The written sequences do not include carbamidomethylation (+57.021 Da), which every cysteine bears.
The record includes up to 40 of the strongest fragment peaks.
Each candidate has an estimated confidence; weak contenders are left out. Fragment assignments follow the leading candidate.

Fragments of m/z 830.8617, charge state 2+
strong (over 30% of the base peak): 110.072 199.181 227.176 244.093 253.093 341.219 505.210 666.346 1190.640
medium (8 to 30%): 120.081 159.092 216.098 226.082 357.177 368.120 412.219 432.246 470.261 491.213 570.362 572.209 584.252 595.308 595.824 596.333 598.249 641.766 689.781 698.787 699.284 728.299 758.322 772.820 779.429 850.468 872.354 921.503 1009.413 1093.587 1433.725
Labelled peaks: 253.093 (b2) | 368.120 (b3) | 572.209 (b5) | 728.299 (b7) | 872.354 (b9) | 1009.413 (b10) | 505.210 (b10++) | 598.249 (b11++) | 641.766 (b12++) | 698.787 (b13++) | 689.781 (b13-H2O++) | 110.072 (immonium H) | 120.081 (immonium F) | 159.092 (immonium W) | 699.284 (b13++ M+1)
Sequences that fit:
  HDDGFGVGSHWSNFV: 99%
PTMs: none
Chemical formula: C75H97N21O23
Calculated monoisotopic mass: 1659.7066 Da
Intensity explained: 38%
Source protein: Uncharacterized protein LOC116289070 (LOC116289070, A0A6P8H8J2)
Neutral mass: 1659.709 Da
Termini: one end was not made by the enzyme
Order taken from the database: H1-D2, G4-F5, G6-V7, G8-S9, F14-V15

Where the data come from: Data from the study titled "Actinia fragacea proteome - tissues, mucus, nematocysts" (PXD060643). Organism: Actinia fragacea. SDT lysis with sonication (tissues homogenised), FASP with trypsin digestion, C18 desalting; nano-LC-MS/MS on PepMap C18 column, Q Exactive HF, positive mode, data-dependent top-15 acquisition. Sample details: extract: SDT buffer protein extract, trypsin digest. Digestion of the proteins employed trypsin. Spectra from Q Exactive HF, fragmentation method HCD.